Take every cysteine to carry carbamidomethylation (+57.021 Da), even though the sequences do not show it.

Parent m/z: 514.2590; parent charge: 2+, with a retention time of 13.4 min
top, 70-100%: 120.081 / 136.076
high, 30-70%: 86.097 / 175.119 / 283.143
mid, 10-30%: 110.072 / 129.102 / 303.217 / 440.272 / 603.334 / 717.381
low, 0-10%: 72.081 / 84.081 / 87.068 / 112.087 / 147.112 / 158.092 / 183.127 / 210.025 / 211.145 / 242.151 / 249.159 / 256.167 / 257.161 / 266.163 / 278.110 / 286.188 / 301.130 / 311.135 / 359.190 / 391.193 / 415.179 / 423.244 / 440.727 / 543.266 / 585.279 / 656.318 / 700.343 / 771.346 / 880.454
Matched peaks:
y_1 +R	175.119
y_2 +K	303.217
y_3 +H	440.272
y_4 +Y	603.334
y_5 +N	717.381
y_5^2	359.190
y_6 +Y	880.454
y_6^2	440.727
b_2 +FY	311.135
y_1-NH3	158.092
y_2-NH3	286.188
y_3-NH3	423.244
y_5-NH3	700.343
a_2	283.143
int(HK)	266.163
int(YH)	301.130
int(NYHK)	543.266
Imm-K-NH3	84.081
Imm-H	110.072
Imm-R-NH3	112.087
Imm-F	120.081
Imm-Y	136.076
Proposed peptides:
1) FYNYHKR | 99%
Elemental formula: C49H66N14O11
Monoisotopic mass: 1026.5035 Da
Precursor error: -0.1 ppm
Intensity explained: 77%
Cleavages seen: 6 of 6
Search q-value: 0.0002
Taxon: Mus musculus
Order not fixed by the main ion series: none

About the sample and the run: Biological source: Mus musculus. Sample details: strain: C57BL/6J; material: retina; extract: global proteome (no glycan enrichment). Protease for the digest: trypsin. Spectra from LTQ Orbitrap Velos.